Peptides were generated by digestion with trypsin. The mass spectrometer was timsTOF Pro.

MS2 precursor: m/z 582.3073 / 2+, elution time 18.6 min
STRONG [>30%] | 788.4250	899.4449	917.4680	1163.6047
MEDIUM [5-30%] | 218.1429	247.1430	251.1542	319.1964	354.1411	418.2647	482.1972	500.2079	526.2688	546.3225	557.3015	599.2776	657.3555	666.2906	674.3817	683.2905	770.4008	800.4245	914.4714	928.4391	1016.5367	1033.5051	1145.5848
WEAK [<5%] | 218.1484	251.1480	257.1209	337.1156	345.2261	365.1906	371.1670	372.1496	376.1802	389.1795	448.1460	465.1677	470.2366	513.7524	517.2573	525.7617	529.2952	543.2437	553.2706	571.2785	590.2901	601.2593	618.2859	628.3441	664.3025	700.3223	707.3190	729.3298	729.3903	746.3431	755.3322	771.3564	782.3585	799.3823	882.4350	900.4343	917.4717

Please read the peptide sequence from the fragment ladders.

Precursor at m/z 582.3073 and 2+, hence neutral mass 1162.600 Da.

The y-ion series, read from the C-terminus, with a start of 19.018 (water plus a proton):
y2 218.1484: +199.1306 = a mass that would fit A + K
y3 319.1964: +101.0480 = T
y4 418.2647: +99.0683 = V
y5 546.3225: +128.0578 = Q
y6 674.3817: +128.0592 = Q
y7 788.4250: +114.0433 = N
y8 917.4680: +129.0430 = E
y9 1016.5367: +99.0687 = V
Beyond the last y ion, up to the whole peptide (MH+): 147.07 = F

Beginning at a proton (1.007), read the b ions from the N-terminus:
b2 247.1430: +246.1357 = a mass that would fit F + V
b ion 618.2859: +371.1429 = unidentified residues
b ion 746.3431: +128.0572 = Q

The steps fix FVENQQVT[gap 199.1306], where a mass stands for residues that they leave open.

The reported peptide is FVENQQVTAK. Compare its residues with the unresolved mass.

199.1306 = AK (calculated 199.132)
Its calculated mass is 1162.598 Da, and the precursor gives 1162.600.

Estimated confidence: 0.99
Labelled peaks: y8 = 917.47; y7 = 788.43; parent = 1163.60; y3 = 319.20; y9 = 1016.54; y6 = 674.38; y5 = 546.32; y4 = 418.26; int. ENQQ = 500.21; b2 = 247.14; int. ENQ-H2O = 354.14; y6-NH3 = 657.36; int. ENQ = 372.15; int. NQQ = 371.17; b6 = 746.34; b5 = 618.29; y5-NH3 = 529.30; b5-NH3 = 601.26; y2 = 218.15; y8-NH3 = 900.43; int. NQQV = 470.24; a5 = 590.29